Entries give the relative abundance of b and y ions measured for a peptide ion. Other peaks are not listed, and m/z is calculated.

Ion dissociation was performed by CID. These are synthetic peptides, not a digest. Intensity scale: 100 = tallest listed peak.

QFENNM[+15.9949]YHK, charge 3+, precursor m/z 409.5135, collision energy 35
147.113 7 y1
224.121 2 y3++
276.134 4 b2
284.172 2 y2
297.639 7 y4++
354.660 33 y5++
405.177 3 b3
411.682 29 y6++
447.235 6 y3
476.203 100 y7++
519.220 1 b4
540.714 6 b8++
549.737 14 y8++
594.270 4 y4
633.263 1 b5
708.313 2 y5
780.298 1 b6

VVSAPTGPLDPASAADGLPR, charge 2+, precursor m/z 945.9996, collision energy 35
272.172 5 y2
286.176 1 b3
357.213 1 b4
385.256 1 y3
442.277 12 y4
454.266 1 b5
477.754 1 y10++
535.267 1 y11++
555.314 2 b6
557.304 4 y5
612.335 5 b7
628.341 6 y6
640.336 1 y13++
668.846 2 y14++
699.378 4 y7
709.388 1 b8
719.370 1 y15++
767.897 100 y16++
786.410 6 y8
803.415 25 y17++
822.472 5 b9
846.931 26 y18++
857.448 1 y9
896.465 1 y19++
937.499 20 b10
954.500 48 y10
1069.527 16 y11
1105.589 3 b12
1182.611 1 y12
1192.621 2 b13
1263.658 4 b14
1279.664 29 y13
1334.695 2 b15
1336.686 16 y14
1437.733 4 y15
1449.722 6 b16
1506.743 1 b17
1534.786 30 y16
1605.823 1 y17
1619.828 12 b18
1692.855 2 y18
1716.880 1 b19

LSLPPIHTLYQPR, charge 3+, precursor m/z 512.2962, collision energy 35
175.119 1 y1
201.123 4 b2
272.172 1 y2
314.207 2 b3
338.692 1 y5++
379.732 1 b7++
389.216 1 y6++
400.230 1 y3
411.260 1 b4
430.255 1 b8++
457.746 1 y7++
486.797 2 b9++
562.814 5 y9++
563.294 5 y4
611.341 100 y10++
621.397 1 b6
632.358 1 b11++
667.883 19 y11++
680.885 1 b12++
711.399 12 y12++
758.456 1 b7
777.425 1 y6
859.504 1 b8
914.484 1 y7
1124.621 1 y9
1221.674 1 y10

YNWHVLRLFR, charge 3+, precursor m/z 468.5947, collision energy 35
175.119 2 y1
218.139 1 y3++
278.114 14 b2
296.190 3 y4++
301.130 1 b4++
322.187 1 y2
352.732 8 y5++
402.266 15 y6++
407.206 1 b6++
435.271 3 y3
464.193 1 b3
470.796 2 y7++
485.256 2 b7++
541.798 1 b8++
563.835 100 y8++
591.373 1 y4
601.252 2 b4
615.333 1 b9++
620.857 66 y9++
700.320 2 b5
704.457 1 y5
803.525 1 y6
813.404 1 b6
940.584 1 y7
969.505 1 b7

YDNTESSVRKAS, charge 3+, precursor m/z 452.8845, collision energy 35
153.095 1 y3++
177.087 1 y2
231.145 1 y4++
279.098 15 b2
280.679 2 y5++
305.182 1 y3
324.195 1 y6++
393.140 2 b3
461.283 1 y4
494.188 1 b4
526.736 1 b9++
539.778 100 y10++
560.352 1 y5
597.291 75 y11++
623.231 1 b5
626.302 1 b11++
647.383 1 y6
710.263 1 b6
734.416 2 y7
797.295 1 b7
863.458 1 y8
896.363 1 b8
964.506 1 y9
1052.464 1 b9

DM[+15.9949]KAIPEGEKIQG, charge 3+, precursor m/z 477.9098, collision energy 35
196.086 1 b3++
204.098 1 y2
223.142 1 y4++
263.070 7 b2
288.147 1 b5++
316.174 3 y6++
317.182 1 y3
336.673 2 b6++
401.194 11 b7++
429.222 100 y8++
429.705 100 b8++
445.277 6 y4
462.202 3 b4
485.764 1 y9++
494.226 1 b9++
558.274 2 b10++
574.320 4 y5
575.286 42 b5
585.330 6 y11++
614.816 6 b11++
631.341 17 y6
658.848 1 y12++
672.339 1 b6
678.845 9 b12++
760.384 3 y7
801.381 2 b7
857.436 2 y8
858.403 1 b8
970.520 1 y9
987.445 1 b9
1041.557 1 y10
1115.540 1 b10
1169.652 1 y11

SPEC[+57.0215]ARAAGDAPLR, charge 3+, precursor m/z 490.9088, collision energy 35
144.605 1 y2++
175.119 2 y1
185.092 7 b2
193.132 2 y3++
228.650 1 y4++
286.164 1 y5++
288.203 1 y2
314.135 5 b3
314.674 5 y6++
350.193 1 y7++
351.155 4 b6++
385.256 13 y3
385.711 13 y8++
386.674 8 b7++
456.293 33 y4
463.762 9 y9++
474.165 3 b4
499.281 16 y10++
543.735 6 b11++
545.202 1 b5
571.320 7 y5
579.296 39 y11++
592.262 1 b12++
628.341 22 y6
643.817 100 y12++
648.804 2 b13++
692.344 11 y13++
699.378 4 y7
701.304 1 b6
770.416 3 y8
772.341 2 b7
843.378 1 b8
900.399 1 b9
926.517 1 y9
997.554 1 y10
1015.426 1 b10
1086.463 1 b11
1183.516 1 b12

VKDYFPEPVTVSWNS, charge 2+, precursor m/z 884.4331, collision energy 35
343.198 3 b3
406.172 5 y3
440.216 1 b7++
493.204 14 y4
506.261 9 b4
538.277 2 b9++
592.273 5 y5
638.335 1 b11++
653.329 62 b5
681.851 1 b12++
693.320 22 y6
750.382 5 b6
774.890 6 b13++
792.389 2 y7
831.912 35 b14++
834.899 2 y14++
879.425 1 b7
889.441 3 y8
976.477 3 b8
1018.484 3 y9
1075.546 59 b9
1115.537 100 y10
1176.594 15 b10
1262.605 22 y11
1275.662 74 b11
1362.694 16 b12
1425.668 2 y12
1540.695 6 y13
1548.773 14 b13

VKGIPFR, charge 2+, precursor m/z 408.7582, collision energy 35
175.119 1 y1
228.171 15 b2
248.168 1 b5++
285.192 1 b3
295.176 1 y5++
321.702 1 b6++
322.187 1 y2
359.224 24 y6++
398.276 7 b4
419.240 28 y3
495.329 1 b5
532.324 3 y4
589.346 100 y5
642.397 1 b6
717.441 1 y6

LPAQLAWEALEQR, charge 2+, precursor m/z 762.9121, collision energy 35
282.181 2 b3
303.178 15 y2
373.196 1 y6++
410.240 22 b4
432.220 20 y3
466.235 2 y7++
523.324 12 b5
545.304 20 y4
558.296 1 y9++
594.361 15 b6
616.341 38 y5
622.325 3 y10++
657.844 2 y11++
706.370 43 y12++
745.384 60 y6
780.440 7 b7
909.483 13 b8
931.463 89 y7
980.520 14 b9
1002.500 100 y8
1093.604 10 b10
1115.584 43 y9
1222.647 8 b11
1243.643 12 y10
1314.680 15 y11
1350.705 3 b12
1411.733 2 y12

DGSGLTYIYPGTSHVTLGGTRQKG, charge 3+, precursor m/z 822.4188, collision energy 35
260.088 1 b3
295.174 1 y5++
317.109 1 b4
332.193 1 y3
352.196 1 y7++
430.193 5 b5
459.262 1 y9++
488.294 1 y4
531.241 4 b6
577.325 2 y11++
589.342 1 y5
646.363 2 y6
671.365 4 y13++
694.304 7 b7
699.876 4 y14++
703.385 4 y7
725.336 2 b14++
748.402 32 y15++
807.388 10 b8
816.469 1 y8
825.394 1 b16++
829.934 32 y16++
886.476 68 y17++
910.447 1 b18++
917.516 7 y9
968.008 36 y18++
970.452 6 b9
989.481 1 b20++
1016.585 2 y10
1018.532 100 y19++
1067.504 4 b10
1067.532 4 b21++
1075.074 6 y20++
1103.584 7 y21++
1124.526 1 b11
1131.561 1 b22++
1153.644 2 y11
1195.609 2 b23++
1225.573 1 b12
1240.676 1 y12
1312.606 1 b13
1341.723 1 y13
1398.745 1 y14
1495.798 1 y15
1548.733 1 b15
1649.781 1 b16
1658.861 1 y16